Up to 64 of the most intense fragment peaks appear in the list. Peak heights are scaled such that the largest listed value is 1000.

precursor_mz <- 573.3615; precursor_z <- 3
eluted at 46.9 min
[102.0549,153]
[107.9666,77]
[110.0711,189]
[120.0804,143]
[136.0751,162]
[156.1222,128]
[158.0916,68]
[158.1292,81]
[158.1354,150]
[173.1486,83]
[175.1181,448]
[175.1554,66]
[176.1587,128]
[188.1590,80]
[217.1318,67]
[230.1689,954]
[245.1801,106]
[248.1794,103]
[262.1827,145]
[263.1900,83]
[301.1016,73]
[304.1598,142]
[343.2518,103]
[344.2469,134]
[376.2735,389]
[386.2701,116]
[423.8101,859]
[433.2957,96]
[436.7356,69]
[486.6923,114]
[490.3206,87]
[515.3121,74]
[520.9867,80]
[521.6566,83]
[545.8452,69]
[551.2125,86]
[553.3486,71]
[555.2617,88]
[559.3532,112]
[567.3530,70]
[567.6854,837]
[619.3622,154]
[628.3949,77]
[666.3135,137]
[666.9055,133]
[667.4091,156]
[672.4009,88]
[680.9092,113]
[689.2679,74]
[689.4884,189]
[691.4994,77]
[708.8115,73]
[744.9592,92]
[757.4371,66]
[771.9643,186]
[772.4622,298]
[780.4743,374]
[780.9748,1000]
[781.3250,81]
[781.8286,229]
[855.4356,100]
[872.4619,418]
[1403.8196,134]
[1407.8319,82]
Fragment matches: 230.1689 intact tag, 423.8101 y3²⁺, 567.6854 precursor-NH3³⁺, 872.4619 b5, 376.2735 y1, 667.4091 y7²⁺ iso1, 102.0549 imm E, 666.9055 y7²⁺, 386.2701 b1, 855.4356 b5-NH3, 628.3949 b3, 567.3530 precursor-H2O³⁺, 436.7356 b5²⁺, 545.8452 y5²⁺, 757.4371 b4
What it could be:
* [TMT6plex]-RLEEDLK[TMT6plex]K[TMT6plex], 0.40
* [TMT6plex]-REIEDK[TMT6plex]LK[TMT6plex], 0.15
* something unlisted, 0.45
Neutral mass: 1717.063 Da

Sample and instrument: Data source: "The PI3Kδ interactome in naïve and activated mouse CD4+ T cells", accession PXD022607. The material is from Mus musculus. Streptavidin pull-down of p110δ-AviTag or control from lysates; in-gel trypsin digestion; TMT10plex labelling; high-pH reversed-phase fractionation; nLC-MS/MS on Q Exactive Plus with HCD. Sample conditions: material: CD4+ T cell blasts; extract: streptavidin affinity purification; mixed: p110δ-AviTag vs control pull-down, unstimulated vs TCR-stimulated. The sample was digested using trypsin. The instrument in this experiment was Q Exactive Plus; ions were fragmented by HCD.